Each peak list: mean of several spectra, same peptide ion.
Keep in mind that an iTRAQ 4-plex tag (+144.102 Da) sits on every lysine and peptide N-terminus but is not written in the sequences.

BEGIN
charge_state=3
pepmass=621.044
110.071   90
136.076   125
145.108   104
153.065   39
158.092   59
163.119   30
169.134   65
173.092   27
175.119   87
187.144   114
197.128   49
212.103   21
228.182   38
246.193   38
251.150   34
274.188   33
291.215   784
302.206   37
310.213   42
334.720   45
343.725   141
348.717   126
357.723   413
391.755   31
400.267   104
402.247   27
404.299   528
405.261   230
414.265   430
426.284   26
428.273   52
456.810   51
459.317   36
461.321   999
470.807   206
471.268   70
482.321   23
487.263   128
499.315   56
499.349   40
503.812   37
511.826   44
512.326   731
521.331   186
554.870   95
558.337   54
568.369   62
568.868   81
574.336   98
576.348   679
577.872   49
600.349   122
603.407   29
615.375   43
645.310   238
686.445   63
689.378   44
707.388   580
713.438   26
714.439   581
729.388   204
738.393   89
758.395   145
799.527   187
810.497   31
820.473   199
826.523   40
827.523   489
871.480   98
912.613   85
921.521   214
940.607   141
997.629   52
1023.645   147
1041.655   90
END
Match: RVVSQLLTLMDGLK (65%); alternatively RVVSQLLTLMDGIK (35%)
Peak labels for the first candidate: cleaved tag = 145.108 | y1-17 = 274.188 | y1 = 291.215 | b5-18^2+ = 348.717 | b5^2+ = 357.723 | y2 = 404.299 | b6-18^2+ = 405.261 | b6^2+ = 414.265 | y3 = 461.321 | b7^2+ = 470.807 | b3-17 = 482.321 | b3 = 499.349 | b8-18^2+ = 512.326 | b8^2+ = 521.331 | y4-18 = 558.337 | b4-18 = 568.369 | b9-18^2+ = 568.868 | y4 = 576.348 | b9^2+ = 577.872 | precursor-17^3+ = 615.375 | a5 = 686.445 | y5-18 = 689.378 | y5 = 707.388 | b5 = 714.439 | a6 = 799.527 | b6-17 = 810.497 | y6 = 820.473 | b6 = 827.523 | a7 = 912.613 | y7 = 921.521 | b7 = 940.607 | b8-18 = 1023.645 | b8 = 1041.655

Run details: The sample analysed here came from Plasmodium falciparum. Fragmentation mode: HCD.